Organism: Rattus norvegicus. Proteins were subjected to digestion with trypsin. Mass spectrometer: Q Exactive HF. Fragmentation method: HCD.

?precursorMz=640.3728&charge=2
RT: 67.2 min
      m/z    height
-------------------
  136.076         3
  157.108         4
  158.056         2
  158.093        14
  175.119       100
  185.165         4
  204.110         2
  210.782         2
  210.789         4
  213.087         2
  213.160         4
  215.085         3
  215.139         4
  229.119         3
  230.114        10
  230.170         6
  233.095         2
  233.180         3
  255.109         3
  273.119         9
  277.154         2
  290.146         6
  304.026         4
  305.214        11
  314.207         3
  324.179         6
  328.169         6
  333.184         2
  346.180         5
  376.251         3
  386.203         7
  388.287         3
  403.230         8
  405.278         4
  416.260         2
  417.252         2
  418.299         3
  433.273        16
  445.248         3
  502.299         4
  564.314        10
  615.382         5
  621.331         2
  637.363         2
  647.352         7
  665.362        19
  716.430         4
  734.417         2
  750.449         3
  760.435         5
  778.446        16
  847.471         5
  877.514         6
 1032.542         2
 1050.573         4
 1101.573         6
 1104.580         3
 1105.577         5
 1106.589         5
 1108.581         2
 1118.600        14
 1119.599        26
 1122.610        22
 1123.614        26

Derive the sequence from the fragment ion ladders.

The precursor at m/z 640.3728, charge 2+, has a neutral mass of 1278.731 Da.

y ions in order from the C-terminus, measured from water plus a proton (19.018):
y1 175.119: +156.101 = R
y2 290.146: +115.027 = D
y3 403.230: +113.084 = L/I
y4 502.299: +99.069 = V
y5 615.382: +113.083 = L/I
y6 716.430: +101.048 = T
y7 847.471: +131.041 = M
Delta mass, final y ion to intact peptide (MH+): 432.27 = Q with the terminal +304.21

b fragments, read from the N-terminus, starting with one proton (1.007):
b1 433.273: +432.266 = Q with the terminal +304.21
b2 564.314: +131.041 = M
b3 665.362: +101.048 = T
b4 778.446: +113.084 = L/I
b5 877.514: +99.068 = V
Remainder from the last b ion to MH+ minus water: 384.21 = a gap, left open

Peptide match [+304.2071]-QMTLVLDR; calc. mass 1278.729 Da. Caveat: nothing in these steps tells L from I.

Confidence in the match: 0.99
Peaks accounted for: 157.108 y(1)-H2O, 158.093 y(1)-NH3, 175.119 y(1), 185.165 LV-CO internal, 213.160 LV internal, 215.085 MT-H2O internal, 215.139 TL internal, 229.119 LD internal, 233.095 MT internal, 273.119 y(2)-NH3, 290.146 y(2), 305.214 cleaved tag, 314.207 TLV internal, 328.169 MTL-H2O internal, 346.180 MTL internal, 386.203 y(3)-NH3, 403.230 y(3), 405.278 a(1), 433.273 b(1), 445.248 MTLV internal, 502.299 y(4), 564.314 b(2), 615.382 y(5), 637.363 a(3), 647.352 b(3)-H2O, 665.362 b(3), 716.430 y(6), 750.449 a(4), 760.435 b(4)-H2O, 778.446 b(4), 847.471 y(7), 877.514 b(5)